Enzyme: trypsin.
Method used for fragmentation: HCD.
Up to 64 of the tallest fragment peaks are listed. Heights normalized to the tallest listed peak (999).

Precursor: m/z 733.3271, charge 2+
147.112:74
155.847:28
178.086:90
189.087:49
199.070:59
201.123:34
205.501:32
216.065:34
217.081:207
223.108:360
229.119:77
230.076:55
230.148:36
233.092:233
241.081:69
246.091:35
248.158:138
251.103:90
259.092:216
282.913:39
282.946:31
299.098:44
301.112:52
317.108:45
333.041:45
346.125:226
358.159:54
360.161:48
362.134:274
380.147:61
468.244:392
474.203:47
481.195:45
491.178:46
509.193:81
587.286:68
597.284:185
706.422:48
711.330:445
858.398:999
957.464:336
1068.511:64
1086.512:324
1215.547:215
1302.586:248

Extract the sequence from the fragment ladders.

The precursor, m/z 733.3271 with charge state 2+, has neutral mass 1464.640 Da.

y-ion series, C-terminus onward, starting at 19.018 (water plus a proton):
y1 147.112: +128.094 = K
y2 248.158: +101.046 = T
y4 468.244: +220.086 = a gap consistent with G + Y
y5 597.284: +129.040 = E
y6 711.330: +114.046 = N
y7 858.398: +147.068 = F
y8 957.464: +99.066 = V
y9 1086.512: +129.048 = E
y10 1215.547: +129.035 = E
y11 1302.586: +87.039 = S
Mass difference, last y ion to MH+: 163.06 = Y

b ions, from the N-terminus, starting at a proton (1.007):
b2 251.103: +250.096 = a gap consistent with S + Y
b3 380.147: +129.044 = E
b4 509.193: +129.046 = E

Partial sequence: YSEEVFNE[220.086 Da]TK.

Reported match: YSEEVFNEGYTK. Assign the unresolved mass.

220.086 Da is GY, whose residues add up to 220.085.
Whole peptide: calculated 1464.641 Da, measured 1464.640.

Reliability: very high
Fragment matches: y7 858.398 | y6 711.330 | y4 468.244 | a2 223.108 | y8 957.464 | y9 1086.512 | b3-H2O 362.134 | y11 1302.586 | b2-H2O 233.092 | internal SEE 346.125 | internal EE 259.092 | y10 1215.547 | internal SE 217.081 | y5 597.284 | y2 248.158 | b2 251.103 | b4 509.193 | internal EV 229.119 | y1 147.112 | internal EE-H2O 241.081 | y9-H2O 1068.511 | b3 380.147 | internal SE-H2O 199.070 | internal EEV 358.159 | internal NEG 301.112 | internal SE-CO 189.087 | b4-H2O 491.178 | a4 481.195 | y2-H2O 230.148 | internal EV-CO 201.123